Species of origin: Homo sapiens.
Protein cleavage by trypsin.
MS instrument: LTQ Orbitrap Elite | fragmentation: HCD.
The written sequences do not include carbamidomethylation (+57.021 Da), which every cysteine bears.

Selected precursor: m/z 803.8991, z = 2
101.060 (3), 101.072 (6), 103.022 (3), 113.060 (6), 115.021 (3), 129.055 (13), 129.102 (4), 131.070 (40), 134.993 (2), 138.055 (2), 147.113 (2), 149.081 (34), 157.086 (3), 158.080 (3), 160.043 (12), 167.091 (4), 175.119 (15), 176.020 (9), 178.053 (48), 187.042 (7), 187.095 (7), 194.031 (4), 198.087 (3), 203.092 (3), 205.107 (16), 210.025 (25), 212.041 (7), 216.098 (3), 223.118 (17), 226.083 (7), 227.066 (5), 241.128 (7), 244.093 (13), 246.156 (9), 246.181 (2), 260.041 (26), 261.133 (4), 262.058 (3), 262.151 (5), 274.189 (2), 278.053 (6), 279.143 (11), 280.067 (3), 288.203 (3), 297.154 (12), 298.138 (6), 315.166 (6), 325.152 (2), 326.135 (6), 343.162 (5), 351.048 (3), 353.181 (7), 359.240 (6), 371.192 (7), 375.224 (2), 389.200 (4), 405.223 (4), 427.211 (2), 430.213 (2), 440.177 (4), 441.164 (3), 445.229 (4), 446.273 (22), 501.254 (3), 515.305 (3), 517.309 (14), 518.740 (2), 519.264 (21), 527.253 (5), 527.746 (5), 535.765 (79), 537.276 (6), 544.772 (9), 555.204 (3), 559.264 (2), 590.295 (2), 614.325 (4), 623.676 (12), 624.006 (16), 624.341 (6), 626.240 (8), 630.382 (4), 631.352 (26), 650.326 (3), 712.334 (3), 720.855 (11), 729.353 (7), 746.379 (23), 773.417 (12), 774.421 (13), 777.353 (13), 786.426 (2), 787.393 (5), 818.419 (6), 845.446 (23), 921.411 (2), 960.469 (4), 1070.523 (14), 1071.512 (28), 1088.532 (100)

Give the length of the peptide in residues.
Length: 14 residues.

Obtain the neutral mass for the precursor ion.
M = (m/z − 1.00728) × 2 = 1605.784 Da.

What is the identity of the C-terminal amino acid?
That is arginine (R).

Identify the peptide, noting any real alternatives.
QSFRQDVDNASLAR
How sure: near certain, 99%

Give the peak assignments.
a1 101.07, y1 175.12, b2-H2O 198.09, b2 216.10, internal-QD 244.09, y2 246.16, internal-QDV 343.16, y3 359.24, y4 446.27, b4-H2O 501.25, y5 517.31, b4 519.26, y10-H2O++ 535.77, y10++ 544.77, y6-NH3 614.33, y6 631.35, y7-NH3 729.35, y7 746.38, y8 845.45, y9 960.47, y10-H2O 1070.52, y10-NH3 1071.51, y10 1088.53

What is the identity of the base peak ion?
m/z 1088.532 is y10: the last 10 residues (QDVDNASLAR), charge 1+.

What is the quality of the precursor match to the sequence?
The theoretical m/z is 803.9002, which gives an error of -1.4 ppm.

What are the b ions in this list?
b2 and b4.

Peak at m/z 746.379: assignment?
Ion y7 is the peak at m/z 746.379: the last 7 residues (DNASLAR), charge 1+.